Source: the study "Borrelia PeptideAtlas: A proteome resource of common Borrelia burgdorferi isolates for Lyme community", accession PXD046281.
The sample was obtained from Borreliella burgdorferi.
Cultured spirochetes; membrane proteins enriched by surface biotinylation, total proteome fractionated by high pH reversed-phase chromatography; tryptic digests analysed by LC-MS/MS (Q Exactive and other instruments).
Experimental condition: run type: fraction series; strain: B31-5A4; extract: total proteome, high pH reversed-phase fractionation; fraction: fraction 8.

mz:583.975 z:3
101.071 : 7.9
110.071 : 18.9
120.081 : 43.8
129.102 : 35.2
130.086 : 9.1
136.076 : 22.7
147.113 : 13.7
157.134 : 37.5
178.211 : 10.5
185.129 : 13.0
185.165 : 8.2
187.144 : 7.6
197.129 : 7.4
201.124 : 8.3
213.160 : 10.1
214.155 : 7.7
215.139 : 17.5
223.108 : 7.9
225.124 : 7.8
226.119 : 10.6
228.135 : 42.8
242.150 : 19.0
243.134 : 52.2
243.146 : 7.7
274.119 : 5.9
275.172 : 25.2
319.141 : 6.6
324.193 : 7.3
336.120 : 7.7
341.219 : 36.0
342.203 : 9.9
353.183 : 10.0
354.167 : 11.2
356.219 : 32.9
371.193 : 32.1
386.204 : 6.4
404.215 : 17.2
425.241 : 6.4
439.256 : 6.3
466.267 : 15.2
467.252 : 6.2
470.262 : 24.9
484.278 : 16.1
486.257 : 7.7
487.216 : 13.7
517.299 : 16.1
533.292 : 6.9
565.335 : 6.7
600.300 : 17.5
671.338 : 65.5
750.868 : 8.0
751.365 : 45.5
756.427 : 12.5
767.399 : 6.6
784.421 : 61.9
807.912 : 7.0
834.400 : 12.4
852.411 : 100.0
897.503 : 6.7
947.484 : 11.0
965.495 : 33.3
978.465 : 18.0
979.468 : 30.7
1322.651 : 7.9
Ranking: unidentified